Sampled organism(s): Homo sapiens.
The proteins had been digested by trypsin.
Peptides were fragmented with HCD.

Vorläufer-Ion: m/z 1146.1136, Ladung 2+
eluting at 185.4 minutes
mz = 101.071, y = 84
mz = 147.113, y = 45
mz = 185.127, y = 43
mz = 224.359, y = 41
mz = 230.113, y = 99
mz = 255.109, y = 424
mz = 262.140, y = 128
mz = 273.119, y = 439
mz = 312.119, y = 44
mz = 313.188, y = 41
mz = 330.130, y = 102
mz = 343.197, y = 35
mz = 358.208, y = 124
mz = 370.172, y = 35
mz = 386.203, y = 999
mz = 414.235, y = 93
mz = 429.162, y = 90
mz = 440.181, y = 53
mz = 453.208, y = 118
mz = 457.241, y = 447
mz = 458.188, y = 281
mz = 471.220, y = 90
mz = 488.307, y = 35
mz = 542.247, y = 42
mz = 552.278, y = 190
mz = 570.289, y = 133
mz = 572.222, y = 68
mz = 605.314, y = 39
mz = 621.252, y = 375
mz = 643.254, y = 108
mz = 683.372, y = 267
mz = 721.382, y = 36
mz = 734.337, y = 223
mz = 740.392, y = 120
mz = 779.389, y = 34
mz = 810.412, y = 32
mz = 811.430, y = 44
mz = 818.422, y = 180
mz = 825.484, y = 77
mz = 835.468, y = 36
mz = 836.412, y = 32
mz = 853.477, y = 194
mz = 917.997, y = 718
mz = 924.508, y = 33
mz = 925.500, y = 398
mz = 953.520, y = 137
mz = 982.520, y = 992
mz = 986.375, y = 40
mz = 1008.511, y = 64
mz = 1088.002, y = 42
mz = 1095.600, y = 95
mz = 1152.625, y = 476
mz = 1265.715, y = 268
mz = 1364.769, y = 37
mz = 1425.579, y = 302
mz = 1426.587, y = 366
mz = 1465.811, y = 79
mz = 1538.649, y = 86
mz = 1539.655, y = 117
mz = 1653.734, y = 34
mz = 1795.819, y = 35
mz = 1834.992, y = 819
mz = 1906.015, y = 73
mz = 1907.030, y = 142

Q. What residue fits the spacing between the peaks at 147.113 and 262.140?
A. The step is 115.027; aspartate (D) has residue mass 115.027 and matches it.

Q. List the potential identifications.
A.
#1 (carb)-TQIAPGSQTVLGIGPGPADLIDK 0.99

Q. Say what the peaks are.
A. [(101.07, "imm Q"), (147.11, "y1"), (185.13, "internal IA"), (230.11, "internal QT"), (255.11, "b2-18"), (262.14, "y2"), (273.12, "b2"), (313.19, "internal QIA"), (358.21, "a3"), (370.17, "internal PGSQ"), (386.20, "b3"), (457.24, "b4"), (471.22, "internal PGSQT"), (488.31, "y4"), (570.29, "internal PGSQTV"), (918.00, "y19^2"), (925.50, "y9"), (953.52, "y20^2"), (982.52, "y10"), (1008.51, "b10-18"), (1095.60, "y11"), (1152.63, "y12"), (1265.72, "y13"), (1364.77, "y14"), (1834.99, "y19"), (1906.02, "y20"), (1907.03, "y20+i")]

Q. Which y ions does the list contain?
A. y1, y2, y4, y9, y10, y11, y12, y13, y14, y19 and y20.

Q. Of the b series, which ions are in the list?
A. b2, b3 and b4.

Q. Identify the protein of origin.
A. Peptidyl-tRNA hydrolase 2, mitochondrial (PTRH2, Q9Y3E5), residues 149 to 171.